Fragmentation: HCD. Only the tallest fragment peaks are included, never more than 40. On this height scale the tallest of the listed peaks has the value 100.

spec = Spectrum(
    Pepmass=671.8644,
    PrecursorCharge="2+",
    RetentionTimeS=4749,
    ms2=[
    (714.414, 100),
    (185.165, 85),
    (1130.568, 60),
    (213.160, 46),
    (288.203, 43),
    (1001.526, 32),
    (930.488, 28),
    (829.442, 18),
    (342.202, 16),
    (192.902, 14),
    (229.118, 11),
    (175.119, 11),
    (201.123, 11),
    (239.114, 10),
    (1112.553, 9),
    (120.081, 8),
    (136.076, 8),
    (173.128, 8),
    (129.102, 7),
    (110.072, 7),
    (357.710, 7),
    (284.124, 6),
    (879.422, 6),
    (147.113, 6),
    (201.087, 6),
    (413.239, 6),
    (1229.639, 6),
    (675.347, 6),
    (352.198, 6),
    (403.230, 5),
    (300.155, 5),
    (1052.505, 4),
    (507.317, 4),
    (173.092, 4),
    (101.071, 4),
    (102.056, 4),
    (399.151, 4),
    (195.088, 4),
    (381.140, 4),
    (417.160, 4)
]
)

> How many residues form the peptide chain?
Peptide length = 12 residues.

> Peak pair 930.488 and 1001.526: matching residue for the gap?
Delta = 71.038; match: alanine (A) (residue mass 71.037).

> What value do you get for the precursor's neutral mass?
1341.714 Da, the result of (m/z minus 1.00728) times 2.

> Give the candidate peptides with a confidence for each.
IVEATDPTIDLR (99%)

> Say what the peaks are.
175.119 y1 +R, 288.203 y2 +L, 403.230 y3 +D, 714.414 y6 +PTI, 357.710 y6++, 829.442 y7 +D, 930.488 y8 +T, 1001.526 y9 +A, 1130.568 y10 +E, 1229.639 y11 +V, 213.160 b2 +IV, 342.202 b3 +E, 413.239 b4 +A, 1112.553 y10-H2O, 185.165 a2, 173.092 int. AT, 201.087 int. EA, 201.123 int. VE-CO, 229.118 int. VE, 300.155 int. VEA, 417.160 int. EATD, 102.056 immonium E

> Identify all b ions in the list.
b2, b3 and b4.

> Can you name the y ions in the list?
y1, y2, y3, y6, y7, y8, y9, y10 and y11.